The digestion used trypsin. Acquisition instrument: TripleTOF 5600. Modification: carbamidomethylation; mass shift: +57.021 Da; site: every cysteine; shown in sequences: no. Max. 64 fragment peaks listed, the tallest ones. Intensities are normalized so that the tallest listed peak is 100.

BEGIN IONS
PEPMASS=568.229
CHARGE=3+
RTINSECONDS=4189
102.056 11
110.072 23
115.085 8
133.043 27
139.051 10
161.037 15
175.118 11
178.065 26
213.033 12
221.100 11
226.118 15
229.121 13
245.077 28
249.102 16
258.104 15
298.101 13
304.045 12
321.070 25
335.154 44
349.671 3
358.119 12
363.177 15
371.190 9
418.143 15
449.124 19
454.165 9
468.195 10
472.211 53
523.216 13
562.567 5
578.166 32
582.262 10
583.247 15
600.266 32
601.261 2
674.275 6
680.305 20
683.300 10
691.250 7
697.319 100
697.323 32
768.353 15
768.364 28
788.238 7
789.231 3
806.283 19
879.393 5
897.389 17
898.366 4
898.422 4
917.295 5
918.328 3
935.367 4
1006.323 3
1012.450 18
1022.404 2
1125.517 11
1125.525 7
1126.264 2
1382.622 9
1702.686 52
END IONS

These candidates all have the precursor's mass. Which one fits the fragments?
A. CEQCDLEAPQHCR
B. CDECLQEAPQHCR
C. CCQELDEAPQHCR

Option C, CCQELDEAPQHCR. Matching b and y ions: 11 for A, 8 for B and 14 for C.

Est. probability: 99%
Ions assigned:
- Imm-E, 102.056
- Imm-H, 110.072
- a1, 133.043
- y1, 175.118
- PQ internal, 226.118
- DE internal, 245.077
- b2, 321.070
- y2, 335.154
- PQH internal, 363.177
- QEL internal, 371.190
- b3, 449.124
- y3, 472.211
- b4, 578.166
- y4-NH3, 583.247
- y4, 600.266
- y5-NH3, 680.305
- y11-NH3(2+), 683.300
- b5, 691.250
- y5, 697.319
- y6, 768.353
- b6, 806.283
- y7-H2O, 879.393
- y7, 897.389
- b7-H2O, 917.295
- y9, 1125.517
- y11, 1382.622